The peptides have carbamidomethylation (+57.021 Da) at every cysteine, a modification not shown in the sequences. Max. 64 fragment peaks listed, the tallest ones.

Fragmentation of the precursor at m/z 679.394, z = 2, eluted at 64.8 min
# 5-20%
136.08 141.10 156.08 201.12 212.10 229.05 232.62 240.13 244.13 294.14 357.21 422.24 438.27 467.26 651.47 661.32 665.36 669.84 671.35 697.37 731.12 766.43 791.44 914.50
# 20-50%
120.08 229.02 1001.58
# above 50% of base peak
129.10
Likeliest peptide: KDLPLAQGIKFQ
Confidence in the match: highly likely, 90%
Other contenders: n/a
Modifications: none
Elemental formula: C63H104N16O17
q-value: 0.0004
From protein: Alpha-aminoadipic semialdehyde dehydrogenase (ALDH7A1, P49419)
Location: 528-539
Species: Homo sapiens
Measured neutral mass: 1356.773 Da
Order taken from the database: K1-D2, P4-L5, A6-I9, F11-Q12
Ions assigned: imm. F = 120.08, b2 = 244.13, y2 = 294.14, b3 = 357.21, y3 = 422.24, internal-PLAQG = 467.26, y7 = 791.44, y9 = 1001.58

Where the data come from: Sample from Homo sapiens. The sample: material: frontal cortex; clinical group: Alzheimer's disease. Digestion enzyme: Lys-N. MS instrument: Orbitrap Eclipse | fragmentation: HCD.